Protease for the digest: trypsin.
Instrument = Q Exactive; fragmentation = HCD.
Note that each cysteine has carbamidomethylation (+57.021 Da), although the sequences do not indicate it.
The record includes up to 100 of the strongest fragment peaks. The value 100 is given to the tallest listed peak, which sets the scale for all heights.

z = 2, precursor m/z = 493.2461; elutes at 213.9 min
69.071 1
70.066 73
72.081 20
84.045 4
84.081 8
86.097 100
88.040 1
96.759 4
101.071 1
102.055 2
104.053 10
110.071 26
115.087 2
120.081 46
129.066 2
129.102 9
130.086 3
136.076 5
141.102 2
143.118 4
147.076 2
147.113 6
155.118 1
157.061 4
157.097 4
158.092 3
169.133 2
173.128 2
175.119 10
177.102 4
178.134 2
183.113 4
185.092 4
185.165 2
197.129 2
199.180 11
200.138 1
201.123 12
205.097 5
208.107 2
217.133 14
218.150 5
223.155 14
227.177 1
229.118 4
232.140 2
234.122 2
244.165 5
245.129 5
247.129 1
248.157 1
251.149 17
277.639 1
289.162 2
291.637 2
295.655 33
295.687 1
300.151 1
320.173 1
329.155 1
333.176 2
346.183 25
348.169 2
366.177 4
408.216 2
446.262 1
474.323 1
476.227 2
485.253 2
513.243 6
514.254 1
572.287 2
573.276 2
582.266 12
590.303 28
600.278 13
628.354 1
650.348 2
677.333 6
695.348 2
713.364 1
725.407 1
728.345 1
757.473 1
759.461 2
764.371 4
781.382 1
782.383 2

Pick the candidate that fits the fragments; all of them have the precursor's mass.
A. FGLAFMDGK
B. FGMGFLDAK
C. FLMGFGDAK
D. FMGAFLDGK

B, peptide FGMGFLDAK. Count the b and y ions that match: 3 for A, 7 for B, 3 for C and 2 for D.

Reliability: 0.99
Peak labels: 147.11 is y1, 218.15 is y2, 333.18 is y3, 446.26 is y4, 650.35 is y6, 781.38 is y7, 205.10 is b2, 129.10 is y1-H2O, 130.09 is y1-NH3, 200.14 is y2-H2O, 201.12 is y2-NH3, 764.37 is y7-NH3, 177.10 is a2, 84.08 is immonium K-NH3, 86.10 is immonium L/I, 88.04 is immonium D, 104.05 is immonium M, 120.08 is immonium F
Another precursor seems to contribute: HIDFSLSSPFGGGR (3+), giving 175.12 is y1, 232.14 is y2, 251.15 is b2, 289.16 is y3, 346.18 is y4, 366.18 is b3, 513.24 is b4, 590.30 is y6, 600.28 is b5, 677.33 is y7, 713.36 is b6